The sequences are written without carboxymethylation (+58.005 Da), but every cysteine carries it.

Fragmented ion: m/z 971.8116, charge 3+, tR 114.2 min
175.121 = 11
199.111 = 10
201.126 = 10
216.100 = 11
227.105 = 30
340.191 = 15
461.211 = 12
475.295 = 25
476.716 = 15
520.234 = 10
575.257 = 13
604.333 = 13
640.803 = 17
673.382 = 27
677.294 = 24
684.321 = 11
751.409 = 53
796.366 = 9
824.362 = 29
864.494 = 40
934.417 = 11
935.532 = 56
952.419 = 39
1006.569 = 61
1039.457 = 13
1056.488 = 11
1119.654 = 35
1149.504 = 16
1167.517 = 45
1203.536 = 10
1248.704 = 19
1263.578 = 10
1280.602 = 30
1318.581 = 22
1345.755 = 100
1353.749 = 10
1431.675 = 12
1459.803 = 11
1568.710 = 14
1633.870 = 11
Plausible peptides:
- SPLM[+31.9898]SEFQSQISSNPELAAIFESIQK (70%)
- PSLM[+31.9898]SEFQSQISSNPELAAIFESIQK (15%)
Peak identities for the leading candidate: 199.111 is PE-CO internal, 201.126 is IS internal, 216.100 is QS internal, 227.105 is PE internal, 340.191 is PEL internal, 461.211 is b_4, 475.295 is y_4, 604.333 is y_5, 673.382 is y_12++, 677.294 is b_6, 751.409 is y_6, 796.366 is a_7, 824.362 is b_7, 864.494 is y_7, 934.417 is b_8-H2O, 935.532 is y_8, 952.419 is b_8, 1006.569 is y_9, 1039.457 is b_9, 1119.654 is y_10, 1149.504 is b_10-H2O, 1167.517 is b_10, 1248.704 is y_11, 1263.578 is b_11-NH3, 1280.602 is b_11, 1345.755 is y_12, 1459.803 is y_13, 1568.710 is b_14, 1633.870 is y_15

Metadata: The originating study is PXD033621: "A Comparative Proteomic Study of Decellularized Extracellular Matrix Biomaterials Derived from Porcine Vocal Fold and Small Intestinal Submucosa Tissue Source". The material is from Sus scrofa. Sample conditions: material: small intestinal submucosa; treatment: decellularized (commercial). Enzyme used for proteolysis: trypsin. Acquired on Orbitrap Fusion.